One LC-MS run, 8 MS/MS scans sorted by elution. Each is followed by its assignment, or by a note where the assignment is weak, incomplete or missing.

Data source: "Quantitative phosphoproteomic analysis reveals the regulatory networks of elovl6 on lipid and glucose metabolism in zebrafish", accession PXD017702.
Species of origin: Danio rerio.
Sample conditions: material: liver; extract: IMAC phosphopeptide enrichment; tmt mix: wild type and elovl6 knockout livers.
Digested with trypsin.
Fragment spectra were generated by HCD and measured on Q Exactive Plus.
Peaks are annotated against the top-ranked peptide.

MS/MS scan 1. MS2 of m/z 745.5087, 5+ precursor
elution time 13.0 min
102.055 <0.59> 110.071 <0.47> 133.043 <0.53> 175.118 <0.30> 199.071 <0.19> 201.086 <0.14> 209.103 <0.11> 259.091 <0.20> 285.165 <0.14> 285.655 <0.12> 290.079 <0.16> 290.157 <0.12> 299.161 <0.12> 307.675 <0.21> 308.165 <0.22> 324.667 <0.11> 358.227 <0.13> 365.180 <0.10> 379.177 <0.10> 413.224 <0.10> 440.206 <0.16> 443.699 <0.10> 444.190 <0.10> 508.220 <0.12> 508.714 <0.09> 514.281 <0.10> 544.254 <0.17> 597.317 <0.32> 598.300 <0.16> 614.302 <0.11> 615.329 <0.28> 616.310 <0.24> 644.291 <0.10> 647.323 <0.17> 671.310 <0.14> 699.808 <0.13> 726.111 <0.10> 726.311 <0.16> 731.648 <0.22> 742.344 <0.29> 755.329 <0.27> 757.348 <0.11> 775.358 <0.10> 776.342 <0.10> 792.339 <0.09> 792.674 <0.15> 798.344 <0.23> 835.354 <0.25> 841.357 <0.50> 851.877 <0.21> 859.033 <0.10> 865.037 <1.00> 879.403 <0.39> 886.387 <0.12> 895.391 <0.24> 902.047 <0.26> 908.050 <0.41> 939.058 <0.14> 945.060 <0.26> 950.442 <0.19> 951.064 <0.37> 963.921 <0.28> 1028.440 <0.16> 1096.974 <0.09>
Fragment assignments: 102.055 = immonium E, 110.071 = immonium H, 133.043 = immonium C(cam), 175.118 = y1+, 201.086 = internal EA, 209.103 = internal AH, 259.091 = internal EE, 290.079 = internal C[Carbamidomethyl]E, 358.227 = b1+, 413.224 = y3+, 440.206 = y7++, 514.281 = b3-H3PO4+, 544.254 = y9++, 615.329 = b4-H3PO4+, 644.291 = y11++, 671.310 = y5+, 699.808 = y12-NH3++, 731.648 = y19+++, 742.344 = y6+, 755.329 = y20+++, 775.358 = b5-H3PO4+, 798.344 = y21+++, 841.357 = y22+++, 851.877 = y15++, 865.037 = y23+++, 879.403 = y7+, 886.387 = y16-H2O++, 895.391 = y16++, 908.050 = y24+++, 950.442 = y8+, 951.064 = y25+++, 963.921 = y17++, 1028.440 = y18++, 1096.974 = y19++
Assignment: [TMT6plex]-QS[Phospho]STC[Carbamidomethyl]EEAEEAHEHSGTEQAEHAHAEETHR
Conf.: 50%
Lower-ranked matches: [TMT6plex]-QSS[Phospho]TC[Carbamidomethyl]EEAEEAHEHSGTEQAEHAHAEETHR, 40%; [TMT6plex]-QSST[Phospho]C[Carbamidomethyl]EEAEEAHEHSGTEQAEHAHAEETHR, 10%
The peaks do not settle the modification site.

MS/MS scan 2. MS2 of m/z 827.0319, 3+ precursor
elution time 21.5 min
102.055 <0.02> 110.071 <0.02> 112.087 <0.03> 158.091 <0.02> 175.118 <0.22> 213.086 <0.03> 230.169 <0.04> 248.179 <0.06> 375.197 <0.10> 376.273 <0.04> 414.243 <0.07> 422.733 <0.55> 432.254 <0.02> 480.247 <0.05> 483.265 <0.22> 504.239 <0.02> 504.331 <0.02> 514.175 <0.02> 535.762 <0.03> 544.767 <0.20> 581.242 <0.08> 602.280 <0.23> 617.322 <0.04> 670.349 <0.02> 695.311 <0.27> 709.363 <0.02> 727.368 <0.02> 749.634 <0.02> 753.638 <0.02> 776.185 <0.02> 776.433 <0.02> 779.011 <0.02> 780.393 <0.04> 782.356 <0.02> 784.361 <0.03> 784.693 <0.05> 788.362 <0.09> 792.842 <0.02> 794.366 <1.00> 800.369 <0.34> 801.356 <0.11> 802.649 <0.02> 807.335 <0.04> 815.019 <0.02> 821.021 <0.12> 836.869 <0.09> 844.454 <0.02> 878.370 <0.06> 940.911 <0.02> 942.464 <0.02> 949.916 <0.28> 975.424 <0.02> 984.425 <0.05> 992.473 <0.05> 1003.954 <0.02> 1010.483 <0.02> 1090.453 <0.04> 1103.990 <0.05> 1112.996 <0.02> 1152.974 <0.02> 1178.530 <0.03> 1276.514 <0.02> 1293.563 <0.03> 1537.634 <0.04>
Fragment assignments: no assignments
Assignment: unknown

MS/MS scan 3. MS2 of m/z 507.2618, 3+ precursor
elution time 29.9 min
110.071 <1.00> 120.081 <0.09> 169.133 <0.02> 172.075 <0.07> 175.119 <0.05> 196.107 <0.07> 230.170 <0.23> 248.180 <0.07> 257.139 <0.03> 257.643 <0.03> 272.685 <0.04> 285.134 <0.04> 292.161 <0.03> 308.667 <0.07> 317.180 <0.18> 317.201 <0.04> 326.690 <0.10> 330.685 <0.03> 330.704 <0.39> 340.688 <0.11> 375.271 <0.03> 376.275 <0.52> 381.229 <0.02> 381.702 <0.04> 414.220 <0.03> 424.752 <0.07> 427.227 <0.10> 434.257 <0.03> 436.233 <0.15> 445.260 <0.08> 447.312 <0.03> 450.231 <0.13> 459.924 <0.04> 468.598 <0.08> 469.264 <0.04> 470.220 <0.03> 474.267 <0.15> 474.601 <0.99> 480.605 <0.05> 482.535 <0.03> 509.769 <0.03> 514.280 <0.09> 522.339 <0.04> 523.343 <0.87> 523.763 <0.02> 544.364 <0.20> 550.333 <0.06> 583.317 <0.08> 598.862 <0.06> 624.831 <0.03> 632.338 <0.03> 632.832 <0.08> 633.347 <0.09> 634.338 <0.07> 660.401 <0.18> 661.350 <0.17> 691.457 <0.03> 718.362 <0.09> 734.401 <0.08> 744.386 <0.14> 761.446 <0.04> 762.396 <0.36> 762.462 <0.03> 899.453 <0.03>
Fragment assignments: 110.071 = immonium H, 120.081 = immonium F, 230.170 = whole tag, 257.139 = internal HF-CO, 285.134 = internal HF, 317.201 = b1+, 330.704 = y3++, 376.275 = y1+, 381.229 = y4++, 445.260 = b2+, 450.231 = b6-H3PO4++, 474.601 = precursor-H3PO4+++, 514.280 = b3-H3PO4+, 523.343 = y2+, 523.763 = b7-H3PO4++, 660.401 = y3+, 661.350 = b4-H3PO4+, 761.446 = y4+, 762.396 = b5-H3PO4+, 899.453 = b6-H3PO4+
Assignment: [TMT6plex]-SQS[Phospho]FTHFK[TMT6plex]
Conf.: 98%
Share of listed intensity explained: 65%
Cleavages seen: 6 of 7
Residues the ladder does not order: S3-F4

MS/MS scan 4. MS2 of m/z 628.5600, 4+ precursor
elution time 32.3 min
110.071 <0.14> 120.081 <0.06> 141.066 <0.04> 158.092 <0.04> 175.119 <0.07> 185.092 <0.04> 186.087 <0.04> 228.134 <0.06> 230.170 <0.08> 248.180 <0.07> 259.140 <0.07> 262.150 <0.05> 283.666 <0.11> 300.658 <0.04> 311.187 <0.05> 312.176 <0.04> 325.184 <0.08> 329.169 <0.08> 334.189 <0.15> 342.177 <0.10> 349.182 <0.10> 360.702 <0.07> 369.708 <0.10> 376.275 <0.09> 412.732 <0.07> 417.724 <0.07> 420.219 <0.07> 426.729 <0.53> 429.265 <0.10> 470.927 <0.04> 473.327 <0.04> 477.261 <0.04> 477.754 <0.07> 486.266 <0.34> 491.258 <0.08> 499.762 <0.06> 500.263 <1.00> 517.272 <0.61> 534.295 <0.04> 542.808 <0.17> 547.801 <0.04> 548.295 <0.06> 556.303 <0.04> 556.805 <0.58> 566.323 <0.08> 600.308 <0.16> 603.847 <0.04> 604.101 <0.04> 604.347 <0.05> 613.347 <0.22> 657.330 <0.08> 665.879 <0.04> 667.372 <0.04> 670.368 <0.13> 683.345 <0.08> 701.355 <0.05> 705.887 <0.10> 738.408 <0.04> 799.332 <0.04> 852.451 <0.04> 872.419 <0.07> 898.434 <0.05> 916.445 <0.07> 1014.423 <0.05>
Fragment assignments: 110.071 = immonium H, 120.081 = immonium F, 158.092 = y1-NH3+, 175.119 = y1+, 186.087 = internal AN, 228.134 = internal LN, 230.170 = whole tag, 259.140 = y5++, 262.150 = y2+, 283.666 = b4++, 300.658 = y6-H3PO4++, 325.184 = b5-H2O++, 334.189 = b5++, 349.182 = y3+, 360.702 = b6-H2O++, 369.708 = b6++, 417.724 = b7-H2O++, 420.219 = y4+, 426.729 = b7++, 429.265 = b3+, 491.258 = b8-H2O++, 500.263 = b8++, 517.272 = y5+, 547.801 = b9-H2O++, 548.295 = b9-NH3++, 556.805 = b9++, 566.323 = b4+, 600.308 = y6-H3PO4+, 604.347 = b10-H2O++, 613.347 = b10++, 667.372 = b5+, 670.368 = b11++, 701.355 = y7-H3PO4+, 705.887 = b12++, 738.408 = b6+, 799.332 = y7+, 852.451 = b7+, 916.445 = y10-H3PO4+, 1014.423 = y10+
Assignment: [TMT6plex]-GAAHTANFLLNASGGTTT[Phospho]PASSR
Conf.: 99%
Share of listed intensity explained: 75%
Cleavages seen: 17 of 22
Residues the ladder does not order: G1-A3, G14-T16, T17-T18

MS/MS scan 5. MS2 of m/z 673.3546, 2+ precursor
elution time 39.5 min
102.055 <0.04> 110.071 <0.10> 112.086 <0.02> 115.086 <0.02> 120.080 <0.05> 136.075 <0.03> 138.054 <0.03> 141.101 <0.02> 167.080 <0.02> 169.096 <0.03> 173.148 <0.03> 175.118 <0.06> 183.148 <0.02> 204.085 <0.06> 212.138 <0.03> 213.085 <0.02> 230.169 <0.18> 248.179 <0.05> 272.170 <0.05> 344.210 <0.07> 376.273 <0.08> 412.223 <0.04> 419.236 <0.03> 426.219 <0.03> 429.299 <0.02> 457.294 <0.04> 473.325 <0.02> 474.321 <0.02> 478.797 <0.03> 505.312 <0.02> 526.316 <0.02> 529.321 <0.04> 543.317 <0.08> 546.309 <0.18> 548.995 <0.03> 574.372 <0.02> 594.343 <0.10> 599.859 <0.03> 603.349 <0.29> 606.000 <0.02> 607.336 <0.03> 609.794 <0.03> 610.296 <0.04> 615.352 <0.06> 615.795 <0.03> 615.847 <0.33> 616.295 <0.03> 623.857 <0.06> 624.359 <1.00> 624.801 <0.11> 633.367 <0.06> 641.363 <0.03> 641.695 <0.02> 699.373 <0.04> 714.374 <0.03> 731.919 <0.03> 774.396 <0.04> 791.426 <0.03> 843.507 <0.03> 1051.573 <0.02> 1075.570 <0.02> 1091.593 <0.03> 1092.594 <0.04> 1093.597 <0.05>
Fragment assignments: 112.086 = immonium R-NH3, 120.080 = immonium F, 175.118 = y1+, 230.169 = whole tag, 272.170 = y2+, 344.210 = b1+, 419.236 = y3+, 429.299 = a2+, 457.294 = b2+, 526.316 = b3-H3PO4+, 624.359 = precursor-H3PO4++, 791.426 = y6-H3PO4+
Assignment: [TMT6plex]-NLS[Phospho]FRFPR
Conf.: 75%

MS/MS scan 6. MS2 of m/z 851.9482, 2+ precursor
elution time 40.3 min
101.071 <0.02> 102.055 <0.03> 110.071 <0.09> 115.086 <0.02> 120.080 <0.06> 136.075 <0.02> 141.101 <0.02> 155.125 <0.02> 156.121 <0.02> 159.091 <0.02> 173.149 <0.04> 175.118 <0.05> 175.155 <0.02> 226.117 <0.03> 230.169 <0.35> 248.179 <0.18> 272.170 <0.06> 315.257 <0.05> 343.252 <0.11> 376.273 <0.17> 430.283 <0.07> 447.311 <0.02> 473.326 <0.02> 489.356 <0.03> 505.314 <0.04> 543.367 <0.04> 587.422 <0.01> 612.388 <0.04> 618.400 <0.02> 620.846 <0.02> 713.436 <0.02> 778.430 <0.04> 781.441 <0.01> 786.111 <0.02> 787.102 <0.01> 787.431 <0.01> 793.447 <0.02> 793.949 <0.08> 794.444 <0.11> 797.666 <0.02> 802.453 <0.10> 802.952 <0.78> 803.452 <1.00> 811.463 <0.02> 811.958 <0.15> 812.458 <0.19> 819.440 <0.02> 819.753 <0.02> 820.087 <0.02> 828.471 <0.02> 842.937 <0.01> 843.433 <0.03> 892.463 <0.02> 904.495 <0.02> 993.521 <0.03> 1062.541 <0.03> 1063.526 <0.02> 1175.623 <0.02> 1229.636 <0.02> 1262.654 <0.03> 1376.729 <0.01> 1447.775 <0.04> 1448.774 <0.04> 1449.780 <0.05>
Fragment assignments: 102.055 = immonium E, 230.169 = whole tag, 315.257 = a1+, 343.252 = b1+, 376.273 = y1+, 430.283 = b2+, 505.314 = y2+, 543.367 = b3+, 612.388 = b4-H3PO4+, 618.400 = y3+, 713.436 = b5-H3PO4+, 778.430 = y4+, 802.952 = precursor-H3PO4++, 803.452 = precursor-H3PO4++ iso1, 842.937 = precursor-H2O++, 843.433 = precursor-NH3++, 892.463 = y5+, 993.521 = y6+, 1062.541 = y7-H3PO4+, 1175.623 = y8-H3PO4+, 1229.636 = b9-H3PO4+, 1262.654 = y9-H3PO4+
Assignment: [TMT6plex]-LSLS[Phospho]TNC[Carbamidomethyl]IEK[TMT6plex]
Conf.: 98%
Share of listed intensity explained: 63%
Cleavages seen: 9 of 9
Residues the ladder does not order: none

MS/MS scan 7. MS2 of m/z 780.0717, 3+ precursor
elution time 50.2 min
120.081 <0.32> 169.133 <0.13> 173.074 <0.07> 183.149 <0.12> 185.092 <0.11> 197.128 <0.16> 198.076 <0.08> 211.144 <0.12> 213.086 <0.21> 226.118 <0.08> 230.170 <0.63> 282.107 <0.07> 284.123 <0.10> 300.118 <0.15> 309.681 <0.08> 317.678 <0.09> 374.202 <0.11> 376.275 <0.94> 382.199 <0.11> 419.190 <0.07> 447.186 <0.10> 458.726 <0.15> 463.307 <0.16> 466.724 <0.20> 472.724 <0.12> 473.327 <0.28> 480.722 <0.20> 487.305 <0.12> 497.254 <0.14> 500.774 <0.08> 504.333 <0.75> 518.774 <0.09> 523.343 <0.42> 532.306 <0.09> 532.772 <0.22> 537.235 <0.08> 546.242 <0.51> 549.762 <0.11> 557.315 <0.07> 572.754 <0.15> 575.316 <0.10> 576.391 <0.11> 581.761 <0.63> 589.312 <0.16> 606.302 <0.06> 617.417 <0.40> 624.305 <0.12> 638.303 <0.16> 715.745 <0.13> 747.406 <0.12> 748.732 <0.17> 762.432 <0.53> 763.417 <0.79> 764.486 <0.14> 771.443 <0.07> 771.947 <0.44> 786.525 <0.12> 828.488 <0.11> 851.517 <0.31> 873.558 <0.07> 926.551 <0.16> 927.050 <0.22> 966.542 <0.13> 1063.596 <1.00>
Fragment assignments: 120.081 = immonium F, 183.149 = internal LP-CO, 185.092 = internal PD-CO, 211.144 = internal LP, 213.086 = internal PD, 230.170 = whole tag, 282.107 = internal PDS-H2O, 300.118 = internal PDS, 309.681 = b3-H3PO4++, 374.202 = b4-H3PO4++, 376.275 = y1+, 447.186 = internal PDSF, 472.724 = b5++, 487.305 = y2-NH3+, 497.254 = b6-H3PO4++, 504.333 = y2+, 532.306 = y7++, 532.772 = b7-H3PO4++, 537.235 = b6-H2O++, 546.242 = b6++, 572.754 = b7-H2O++, 581.761 = b7++, 589.312 = b8-H3PO4++, 617.417 = y3+, 638.303 = b8++, 747.406 = y11++, 764.486 = y4+, 851.517 = y5+, 966.542 = y6+, 1063.596 = y7+
Assignment: [TMT6plex]-RYS[Phospho]EVM[Oxidation]ALPDSFIQK[TMT6plex]
Conf.: 99%
Share of listed intensity explained: 58%
Cleavages seen: 11 of 14
Residues the ladder does not order: R1-E4

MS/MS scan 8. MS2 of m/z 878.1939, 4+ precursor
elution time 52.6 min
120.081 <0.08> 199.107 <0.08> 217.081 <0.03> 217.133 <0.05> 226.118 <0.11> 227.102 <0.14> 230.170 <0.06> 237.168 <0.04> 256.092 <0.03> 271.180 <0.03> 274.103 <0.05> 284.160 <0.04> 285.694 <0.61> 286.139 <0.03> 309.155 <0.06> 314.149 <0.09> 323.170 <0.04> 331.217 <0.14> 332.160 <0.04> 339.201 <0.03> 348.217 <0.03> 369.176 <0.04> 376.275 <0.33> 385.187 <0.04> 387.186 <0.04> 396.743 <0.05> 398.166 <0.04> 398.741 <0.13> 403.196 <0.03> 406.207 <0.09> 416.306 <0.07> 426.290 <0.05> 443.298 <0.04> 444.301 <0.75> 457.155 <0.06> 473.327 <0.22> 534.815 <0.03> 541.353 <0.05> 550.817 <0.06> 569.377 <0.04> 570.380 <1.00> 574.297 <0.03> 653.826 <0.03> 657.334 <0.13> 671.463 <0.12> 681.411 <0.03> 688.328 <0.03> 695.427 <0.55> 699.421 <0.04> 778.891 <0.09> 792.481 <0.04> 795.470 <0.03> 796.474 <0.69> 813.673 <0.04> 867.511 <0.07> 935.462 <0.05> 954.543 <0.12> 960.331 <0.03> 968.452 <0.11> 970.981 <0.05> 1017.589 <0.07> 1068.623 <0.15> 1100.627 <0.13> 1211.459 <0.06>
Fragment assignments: 120.081 = immonium F, 199.107 = internal PE-CO, 217.081 = internal DT, 226.118 = internal PQ, 227.102 = internal PE, 230.170 = whole tag, 237.168 = y2++, 256.092 = internal GDT-H2O, 274.103 = internal GDT, 285.694 = y3++, 286.139 = internal LGD, 314.149 = internal PFS-H2O, 323.170 = internal PPQ, 331.217 = b1+, 332.160 = internal PFS, 376.275 = y1+, 387.186 = internal LGDT, 398.741 = y5++, 403.196 = internal PFSA, 416.306 = a2+, 426.290 = b2-H2O+, 444.301 = b2+, 457.155 = internal PDED, 473.327 = y2+, 541.353 = b3+, 570.380 = y3+, 574.297 = internal PPGPPQ, 681.411 = y4-H2O+, 695.427 = b5+, 699.421 = y4+, 792.481 = b6+, 796.474 = y5+, 867.511 = y6+, 954.543 = y7+, 1017.589 = b8+, 1100.627 = b9-H3PO4+
Assignment: [TMT6plex]-TIPPGPPQT[Phospho]PDEDPFSALGDTLSAPEPPK[TMT6plex]
Conf.: 98%
Share of listed intensity explained: 79%
Cleavages seen: 13 of 28
Residues the ladder does not order: P4-G5, P7-Q8, T9-L22